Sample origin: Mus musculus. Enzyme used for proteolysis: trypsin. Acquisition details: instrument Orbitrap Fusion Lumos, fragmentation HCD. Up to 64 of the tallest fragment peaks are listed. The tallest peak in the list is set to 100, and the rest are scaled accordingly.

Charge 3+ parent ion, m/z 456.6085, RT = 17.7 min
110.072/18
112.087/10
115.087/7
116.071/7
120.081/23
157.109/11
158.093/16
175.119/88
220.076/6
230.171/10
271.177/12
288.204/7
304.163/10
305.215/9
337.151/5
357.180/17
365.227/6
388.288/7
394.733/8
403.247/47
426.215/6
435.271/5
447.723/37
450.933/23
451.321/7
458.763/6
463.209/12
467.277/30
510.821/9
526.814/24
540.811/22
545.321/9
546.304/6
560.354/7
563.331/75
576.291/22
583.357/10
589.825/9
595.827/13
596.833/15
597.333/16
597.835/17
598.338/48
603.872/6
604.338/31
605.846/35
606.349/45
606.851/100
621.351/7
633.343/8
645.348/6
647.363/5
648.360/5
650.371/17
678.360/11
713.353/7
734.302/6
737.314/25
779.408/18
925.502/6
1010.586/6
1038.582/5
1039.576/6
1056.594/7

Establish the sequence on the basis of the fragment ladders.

Since the precursor at m/z 456.6085 has charge 3+, its neutral mass is 1366.804 Da.

Starting from water plus a proton (19.018), the y series reads from the C-terminus:
y1 175.119: +156.101 = R
y2 288.204: +113.085 = L/I
y3 435.271: +147.067 = F
y4 563.331: +128.060 = Q
y5 678.360: +115.029 = D
y6 779.408: +101.048 = T
Taking the last y ion from MH+ leaves 588.40 = maybe K(+304.21) + R; order not shown

Partial sequence: <588.40>TDQFLR. Mass does not tell L from I, so L stands for either.

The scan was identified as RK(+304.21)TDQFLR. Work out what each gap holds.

588.40 Da is RK(+304.21), whose residues add up to 588.403.
Total: 1366.801 Da calculated, 1366.804 Da from the precursor.

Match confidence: 99%
Explained peaks: 175.119 [y1], 288.204 [y2], 435.271 [y3], 563.331 [y4], 678.360 [y5], 779.408 [y6], 403.247 [b4 2+], 467.277 [b5 2+], 540.811 [b6 2+], 157.109 [y1-H2O], 158.093 [y1-NH3], 271.177 [y2-NH3], 545.321 [y4-H2O], 546.304 [y4-NH3], 394.733 [b4-NH3 2+], 458.763 [b5-NH3 2+], 450.933 [precursor-NH3 3+], 112.087 [immonium R-NH3], 120.081 [immonium F], 305.215 [tag ion]